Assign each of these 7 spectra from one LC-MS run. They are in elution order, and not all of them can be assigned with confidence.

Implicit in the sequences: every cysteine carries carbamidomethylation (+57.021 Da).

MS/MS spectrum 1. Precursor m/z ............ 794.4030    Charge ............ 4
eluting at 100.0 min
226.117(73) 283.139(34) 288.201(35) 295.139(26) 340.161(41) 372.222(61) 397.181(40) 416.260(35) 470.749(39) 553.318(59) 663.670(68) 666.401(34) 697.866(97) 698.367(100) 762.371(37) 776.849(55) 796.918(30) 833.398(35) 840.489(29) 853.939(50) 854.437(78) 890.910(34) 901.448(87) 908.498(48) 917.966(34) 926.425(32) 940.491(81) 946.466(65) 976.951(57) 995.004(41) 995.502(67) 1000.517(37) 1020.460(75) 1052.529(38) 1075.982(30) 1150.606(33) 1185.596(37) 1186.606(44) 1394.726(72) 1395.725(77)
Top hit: GGPQGPGGPPVVAGGPGGAGGPTPFNQNQLHQLR isolated at M+1
Confidence: 99%
Explained intensity: 66%
Backbone bonds with an ion: 16 of 33
Annotation: 288.20 = y(2); 416.26 = y(3); 553.32 = y(4); 666.40 = y(5); 908.50 = y(7); 1150.61 = y(9); 1394.73 = y(11); 697.87 = y(11)^2; 796.92 = y(13)^2; 853.94 = y(15)^2; 917.97 = y(17)^2; 995.00 = y(19)^2; 663.67 = y(19)^3; 1186.61 = y(24)^2; 340.16 = b(4); 397.18 = b(5); 901.45 = b(11); 1000.52 = b(12); 1185.60 = b(15); 226.12 = int PQ; 283.14 = int GPQ; 698.37 = y(11)^2 13C; 854.44 = y(15)^2 13C; 995.50 = y(19)^2 13C; 1395.73 = y(11) 13C

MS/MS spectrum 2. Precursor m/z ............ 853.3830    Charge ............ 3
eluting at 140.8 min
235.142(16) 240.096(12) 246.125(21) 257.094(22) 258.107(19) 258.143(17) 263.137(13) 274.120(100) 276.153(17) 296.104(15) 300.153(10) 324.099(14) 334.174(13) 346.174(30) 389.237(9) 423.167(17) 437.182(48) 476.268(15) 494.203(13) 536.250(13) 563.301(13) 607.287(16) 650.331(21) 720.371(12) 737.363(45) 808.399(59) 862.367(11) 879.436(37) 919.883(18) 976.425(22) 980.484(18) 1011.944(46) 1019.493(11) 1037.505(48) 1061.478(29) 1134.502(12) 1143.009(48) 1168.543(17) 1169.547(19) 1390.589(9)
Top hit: LCYVALDFEQEMGTAASSSSLEK with a sodium ion in place of a proton (+21.982 Da) (unlocalised)
Confidence: 90%
Annotation: 276.15 = y(2); 389.24 = y(3); 476.27 = y(4); 563.30 = y(5); 650.33 = y(6); 737.36 = y(7); 808.40 = y(8); 879.44 = y(9); 980.48 = y(10); 1037.51 = y(11); 1168.54 = y(12); 862.37 = y(16)^2; 919.88 = y(17)^2; 976.43 = y(18)^2; 1011.94 = y(19)^2; 1061.48 = y(20)^2; 1143.01 = y(21)^2; 274.12 = b(2); 437.18 = b(3); 536.25 = b(4); 607.29 = b(5); 720.37 = b(6); 1390.59 = b(11); 258.14 = y(2)-H2O; 1019.49 = y(11)-H2O; 1134.50 = y(21)-NH3^2; 246.13 = a(2); 235.14 = int YV-CO; 240.10 = int EQ-H2O; 258.11 = int EQ; 263.14 = int YV; 296.10 = int CY-CO; 300.15 = int ALD; 324.10 = int CY; 334.17 = int YVA; 423.17 = int CYV; 494.20 = int CYVA; 1169.55 = y(12) 13C

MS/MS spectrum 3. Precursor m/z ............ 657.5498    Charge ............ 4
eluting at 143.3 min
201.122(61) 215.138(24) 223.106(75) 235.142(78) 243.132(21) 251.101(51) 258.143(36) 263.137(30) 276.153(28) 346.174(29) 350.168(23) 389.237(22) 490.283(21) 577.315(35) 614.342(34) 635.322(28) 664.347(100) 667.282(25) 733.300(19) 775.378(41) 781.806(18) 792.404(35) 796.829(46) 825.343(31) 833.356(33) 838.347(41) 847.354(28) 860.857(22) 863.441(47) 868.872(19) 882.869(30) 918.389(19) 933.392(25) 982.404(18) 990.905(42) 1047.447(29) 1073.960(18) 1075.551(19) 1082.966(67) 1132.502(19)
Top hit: LSYVALDFEQEMQTAAQSSTLEK, carrying a calcium ion in place of two protons (+37.947 Da) at an undetermined site
Confidence: 90%
Annotation: 276.15 = y(2); 389.24 = y(3); 490.28 = y(4); 577.32 = y(5); 664.35 = y(6); 792.40 = y(7); 863.44 = y(8); 933.39 = y(16)^2; 990.91 = y(17)^2; 1047.45 = y(18)^2; 1082.97 = y(19)^2; 1132.50 = y(20)^2; 201.12 = b(2); 258.14 = y(2)-H2O; 775.38 = y(7)-NH3; 1073.96 = y(19)-H2O^2; 346.17 = b(3)-H2O; 215.14 = int TL; 223.11 = int SY-CO; 235.14 = int YV-CO; 243.13 = int LE; 251.10 = int SY; 263.14 = int YV; 350.17 = int SYV

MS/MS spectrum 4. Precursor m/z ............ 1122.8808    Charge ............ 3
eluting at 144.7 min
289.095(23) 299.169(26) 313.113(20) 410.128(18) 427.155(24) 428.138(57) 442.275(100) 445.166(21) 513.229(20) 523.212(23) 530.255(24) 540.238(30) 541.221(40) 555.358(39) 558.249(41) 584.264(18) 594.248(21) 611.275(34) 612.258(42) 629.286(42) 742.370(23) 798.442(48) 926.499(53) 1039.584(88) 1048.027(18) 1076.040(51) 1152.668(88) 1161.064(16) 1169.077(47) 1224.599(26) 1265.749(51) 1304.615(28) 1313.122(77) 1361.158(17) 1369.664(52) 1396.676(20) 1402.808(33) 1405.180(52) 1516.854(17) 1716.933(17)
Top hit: SN[+0.9840]GANLAICQWGFDDEANHLLLQNELPAVR
Confidence: 95%
Explained intensity: 91%
Backbone bonds with an ion: 16 of 29
Annotation: 442.28 = y(4); 555.36 = y(5); 798.44 = y(7); 926.50 = y(8); 1039.58 = y(9); 1152.67 = y(10); 1265.75 = y(11); 1402.81 = y(12); 1516.85 = y(13); 1716.93 = y(15); 1076.04 = y(19)^2; 1169.08 = y(20)^2; 1313.12 = y(22)^2; 1369.66 = y(23)^2; 1405.18 = y(24)^2; 445.17 = b(5); 558.25 = b(6); 629.29 = b(7); 742.37 = b(8); 1224.60 = y(21)-NH3^2; 1304.62 = y(22)-NH3^2; 1361.16 = y(23)-NH3^2; 1396.68 = y(24)-NH3^2; 313.11 = b(4)-H2O; 427.16 = b(5)-H2O; 428.14 = b(5)-NH3; 540.24 = b(6)-H2O; 541.22 = b(6)-NH3; 611.28 = b(7)-H2O; 612.26 = b(7)-NH3; 530.26 = a(6); 289.10 = int CQ; 299.17 = int ANL

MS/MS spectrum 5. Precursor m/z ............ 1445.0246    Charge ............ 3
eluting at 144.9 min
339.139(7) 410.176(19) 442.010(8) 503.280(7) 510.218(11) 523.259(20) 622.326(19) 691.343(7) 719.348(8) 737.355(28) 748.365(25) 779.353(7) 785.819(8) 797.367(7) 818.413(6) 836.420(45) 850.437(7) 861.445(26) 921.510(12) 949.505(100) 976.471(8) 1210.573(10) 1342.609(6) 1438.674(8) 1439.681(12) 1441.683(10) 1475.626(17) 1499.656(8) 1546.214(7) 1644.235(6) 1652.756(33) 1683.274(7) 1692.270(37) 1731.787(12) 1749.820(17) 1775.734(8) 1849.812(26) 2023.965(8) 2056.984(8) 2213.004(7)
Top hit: HSNALVDVLPPEADSSIMMLTSDQKPDVMYADIGGMDIQK isolated at M+1
Confidence: 90%
Explained intensity: 72%
Backbone bonds with an ion: 14 of 39
Annotation: 503.28 = y(4); 691.34 = y(6); 748.37 = y(7); 861.45 = y(8); 976.47 = y(9); 1210.57 = y(11); 1652.76 = y(15); 1692.27 = y(31)^2; 339.14 = b(3); 410.18 = b(4); 523.26 = b(5); 622.33 = b(6); 737.36 = b(7); 836.42 = b(8); 949.51 = b(9); 1683.27 = y(31)-H2O^2; 719.35 = b(7)-H2O; 818.41 = b(8)-H2O; 1441.68 = b(14)-NH3; 921.51 = a(9); 1438.67 = precursor-H2O^3; 510.22 = int PPEAD

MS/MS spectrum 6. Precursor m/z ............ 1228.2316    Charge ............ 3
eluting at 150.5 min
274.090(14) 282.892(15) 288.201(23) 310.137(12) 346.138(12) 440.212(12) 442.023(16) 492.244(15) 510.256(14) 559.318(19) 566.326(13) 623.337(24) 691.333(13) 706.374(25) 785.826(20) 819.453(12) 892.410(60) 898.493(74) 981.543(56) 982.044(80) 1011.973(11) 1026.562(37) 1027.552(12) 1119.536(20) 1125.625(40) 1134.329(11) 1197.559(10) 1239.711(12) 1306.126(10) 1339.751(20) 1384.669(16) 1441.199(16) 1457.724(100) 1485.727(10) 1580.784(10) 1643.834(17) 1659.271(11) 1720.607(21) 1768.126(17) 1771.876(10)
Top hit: NADEDDDEDDMGADVLPPDSLITLVQPELPSLSR isolated at M+1
Confidence: 55%
Annotation: 559.32 = y(5); 898.49 = y(8); 1026.56 = y(9); 1125.63 = y(10); 1339.75 = y(12); 981.54 = y(18)^2; 1134.33 = b(10); 1720.61 = b(16); 310.14 = int PPD; 510.26 = int PPDSL; 623.34 = int PPDSLI; 982.04 = y(18)^2 13C

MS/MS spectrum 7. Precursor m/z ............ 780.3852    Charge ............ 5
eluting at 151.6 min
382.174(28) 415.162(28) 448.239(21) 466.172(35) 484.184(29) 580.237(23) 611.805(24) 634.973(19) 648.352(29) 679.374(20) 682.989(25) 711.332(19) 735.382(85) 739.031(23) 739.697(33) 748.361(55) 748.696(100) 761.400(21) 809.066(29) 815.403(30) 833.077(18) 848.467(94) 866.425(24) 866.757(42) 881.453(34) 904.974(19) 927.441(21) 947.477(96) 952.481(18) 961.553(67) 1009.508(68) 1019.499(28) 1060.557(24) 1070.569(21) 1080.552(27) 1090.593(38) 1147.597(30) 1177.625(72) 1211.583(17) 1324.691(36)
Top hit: IRDEERESQFGYVHGVSGPVVTATAMAGAAMYELVR isolated at M+1
Confidence: 25%
Competing matches: IRDEERESQ[+0.9840]FGYVHGVSGPVVTATAMAGAAMYELVR (prob. 5%)
Annotation for the leading candidate: 679.37 = y(5); 881.45 = y(7); 952.48 = y(8); 1009.51 = y(9); 1080.55 = y(10); 1211.58 = y(11); 634.97 = b(16)^3; 682.99 = b(18)^3; 748.36 = b(20)^3; 748.70 = b(20)^3 13C

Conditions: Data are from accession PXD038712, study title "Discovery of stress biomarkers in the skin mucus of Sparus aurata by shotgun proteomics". Sample organism: Sparus aurata. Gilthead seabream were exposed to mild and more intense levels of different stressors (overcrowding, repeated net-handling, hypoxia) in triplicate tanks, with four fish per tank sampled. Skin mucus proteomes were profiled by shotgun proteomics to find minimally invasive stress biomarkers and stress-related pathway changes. Recorded for this sample: material: skin mucus; treatment: hypoxia. Digestion was done with trypsin. Which instrument? Q Exactive.